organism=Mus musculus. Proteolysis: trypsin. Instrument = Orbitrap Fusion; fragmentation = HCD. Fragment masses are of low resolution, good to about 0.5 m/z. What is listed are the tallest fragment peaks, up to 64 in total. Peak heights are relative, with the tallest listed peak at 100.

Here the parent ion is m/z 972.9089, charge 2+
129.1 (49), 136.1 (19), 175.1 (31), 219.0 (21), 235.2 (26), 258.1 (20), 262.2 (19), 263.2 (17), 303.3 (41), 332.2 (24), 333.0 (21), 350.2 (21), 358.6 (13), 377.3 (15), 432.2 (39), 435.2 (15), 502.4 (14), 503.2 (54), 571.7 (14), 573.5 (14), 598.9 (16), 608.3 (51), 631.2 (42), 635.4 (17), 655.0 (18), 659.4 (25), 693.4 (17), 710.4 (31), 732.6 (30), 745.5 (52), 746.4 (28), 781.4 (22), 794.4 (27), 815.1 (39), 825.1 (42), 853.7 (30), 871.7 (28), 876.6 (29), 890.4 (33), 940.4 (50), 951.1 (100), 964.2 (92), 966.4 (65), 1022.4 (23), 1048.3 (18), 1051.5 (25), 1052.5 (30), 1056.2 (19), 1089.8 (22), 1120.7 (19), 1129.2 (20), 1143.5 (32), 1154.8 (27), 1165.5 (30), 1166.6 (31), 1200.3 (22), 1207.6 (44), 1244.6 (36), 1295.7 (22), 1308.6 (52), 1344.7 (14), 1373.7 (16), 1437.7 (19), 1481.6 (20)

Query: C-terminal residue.
Arginine (R).

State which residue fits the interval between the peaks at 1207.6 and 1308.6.
Spacing 101.0 -> threonine (T), residue mass 101.0.

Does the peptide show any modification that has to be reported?
Yes - oxidation on M1 and oxidation on M10.

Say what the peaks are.
| m/z | ion |
|---|---|
| 964.2 | p-H2O²⁺ |
| 503.2 | y4 |
| 745.5 | y7 |
| 1308.6 | y12 |
| 1207.6 | y11 |
| 631.2 | y6 |
| 303.3 | y2 |
| 432.2 | y3 |
| 175.1 | y1 |
| 746.4 | y7+i |
| 219.0 | b2 |
| 258.1 | b3-H2O |
| 1437.7 | y13 |
| 655.0 | y12²⁺ |
| 377.3 | b4 |

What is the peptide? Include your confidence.
M[+15.9949]AGTMETSEM[+15.9949]VNGAAEQR (confidence 0.95)

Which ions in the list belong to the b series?
b2 and b4.

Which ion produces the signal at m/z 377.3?
For m/z 377.3, the assignment is b4: the first 4 residues (MAGT), charge 1+.

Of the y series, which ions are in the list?
y1, y2, y3, y4, y6, y7, y11, y12 and y13.